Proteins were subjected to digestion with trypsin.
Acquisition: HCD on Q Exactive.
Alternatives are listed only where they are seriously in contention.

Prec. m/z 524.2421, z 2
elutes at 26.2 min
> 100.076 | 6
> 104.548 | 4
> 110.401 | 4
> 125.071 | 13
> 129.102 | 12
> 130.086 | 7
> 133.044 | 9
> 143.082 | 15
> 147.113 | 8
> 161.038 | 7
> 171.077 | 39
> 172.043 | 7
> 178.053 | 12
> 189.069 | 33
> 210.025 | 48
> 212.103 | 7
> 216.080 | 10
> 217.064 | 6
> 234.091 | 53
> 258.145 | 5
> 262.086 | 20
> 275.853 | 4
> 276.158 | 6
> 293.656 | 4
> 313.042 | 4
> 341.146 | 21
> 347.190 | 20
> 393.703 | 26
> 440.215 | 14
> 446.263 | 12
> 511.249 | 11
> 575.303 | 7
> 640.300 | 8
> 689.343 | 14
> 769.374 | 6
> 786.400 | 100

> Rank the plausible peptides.
C(+57.02)TPNEVAEK
Confidence: 0.99

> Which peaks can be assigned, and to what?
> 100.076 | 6 ?
> 104.548 | 4 ?
> 110.401 | 4 ?
> 125.071 | 13 ?
> 129.102 | 12 y1-H2O
> 130.086 | 7 y1-NH3
> 133.044 | 9 a1
> 143.082 | 15 ?
> 147.113 | 8 y1
> 161.038 | 7 ?
> 171.077 | 39 ?
> 172.043 | 7 ?
> 178.053 | 12 ?
> 189.069 | 33 ?
> 210.025 | 48 ?
> 212.103 | 7 internal PN
> 216.080 | 10 ?
> 217.064 | 6 ?
> 234.091 | 53 a2
> 258.145 | 5 y2-H2O
> 262.086 | 20 b2
> 275.853 | 4 ?
> 276.158 | 6 y2
> 293.656 | 4 ?
> 313.042 | 4 ?
> 341.146 | 21 internal PNE
> 347.190 | 20 y3
> 393.703 | 26 y7++
> 440.215 | 14 internal PNEV
> 446.263 | 12 y4
> 511.249 | 11 internal PNEVA
> 575.303 | 7 y5
> 640.300 | 8 ?
> 689.343 | 14 y6
> 769.374 | 6 y7-NH3
> 786.400 | 100 y7

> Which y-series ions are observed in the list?
y1, y2, y3, y4, y5, y6 and y7.